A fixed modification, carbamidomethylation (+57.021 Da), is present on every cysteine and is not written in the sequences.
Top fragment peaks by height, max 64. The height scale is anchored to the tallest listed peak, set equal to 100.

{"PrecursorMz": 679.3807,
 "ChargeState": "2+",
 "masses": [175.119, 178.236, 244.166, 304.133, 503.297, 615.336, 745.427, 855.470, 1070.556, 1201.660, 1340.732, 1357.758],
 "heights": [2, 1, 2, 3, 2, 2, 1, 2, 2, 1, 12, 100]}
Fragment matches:
175.119: y1 +R
503.297: y4 +SQI
745.427: y6 +LE
1201.660: y10
855.470: b7
1070.556: b9 +SQ
1357.758: parent
Call: RQNTILESQIR 90%
Elemental formula: C56H100N20O19
Calculated mass: 1356.7474 Da
Error: -0.4 ppm
Share of listed intensity explained: 85%
Bonds covered: 5 of 10
Protein match: Protein max (LOC113498715, A0A7E5W294)
Precursor neutral mass: 1356.747 Da
Order not shown by the fragments: Q2-I5, L6-E7, S8-Q9

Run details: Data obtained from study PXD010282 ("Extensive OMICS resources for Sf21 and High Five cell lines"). Species in the dataset: Spodoptera frugiperda and Trichoplusia ni. Sample details: strain: High Five; material: cells; extract: tryptic peptides, high pH reversed-phase prefractionated; method: MaxQuant Andromeda peak list, HCD FTMS. Proteolysis: trypsin. Peaks come from MaxQuant's processed lists, in which most multiply charged fragments are given as 1+.